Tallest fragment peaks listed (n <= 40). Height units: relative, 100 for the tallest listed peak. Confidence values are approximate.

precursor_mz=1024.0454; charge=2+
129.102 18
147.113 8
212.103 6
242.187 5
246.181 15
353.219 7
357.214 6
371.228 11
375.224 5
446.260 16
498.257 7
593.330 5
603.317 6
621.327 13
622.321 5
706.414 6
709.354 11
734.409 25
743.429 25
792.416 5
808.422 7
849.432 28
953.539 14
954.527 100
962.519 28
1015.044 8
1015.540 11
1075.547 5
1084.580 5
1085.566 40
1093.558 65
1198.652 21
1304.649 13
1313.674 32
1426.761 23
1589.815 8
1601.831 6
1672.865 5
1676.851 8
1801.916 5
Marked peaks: y(1) 147.11 | y(2) 246.18 | y(3) 375.22 | y(4) 446.26 | y(7) 743.43 | y(9) 954.53 | y(10) 1085.57 | y(11) 1198.65 | y(12) 1313.67 | y(13) 1426.76 | y(14) 1589.82 | y(15) 1676.85 | b(2) 242.19 | b(3) 371.23 | b(5) 621.33 | b(6) 734.41 | b(7) 849.43 | b(8) 962.52 | b(9) 1093.56 | b(11) 1304.65 | b(14) 1601.83 | b(15) 1672.87 | b(16) 1801.92 | y(1)-H2O 129.10 | y(3)-H2O 357.21 | b(3)-H2O 353.22 | b(5)-H2O 603.32 | b(9)-H2O 1075.55 | b(14)-H2O²⁺ 792.42 | a(5) 593.33 | a(6) 706.41 | prec-H2O²⁺ 1015.04 | prec-NH3²⁺ 1015.54 | int PN 212.10 | int PSLAQ[Deamidated] 498.26
Best hit: KLESYLDLMPNPSLAQ[Deamidated]VK
Estimated probability: 99%
PTMs: deamidation on Q16
Formula: C92H151N21O29S
Calculated mass: 2046.0707 Da
Backbone bonds with an ion: 13 of 17
Source protein: HAUS augmin-like complex subunit 1 (HAUS1, Q96CS2)
Taxon: Homo sapiens
Precursor neutral mass: 2046.076 Da

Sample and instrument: Sample species: Homo sapiens. The protein sample was treated with trypsin for digestion. For these spectra the fragmentation method was HCD.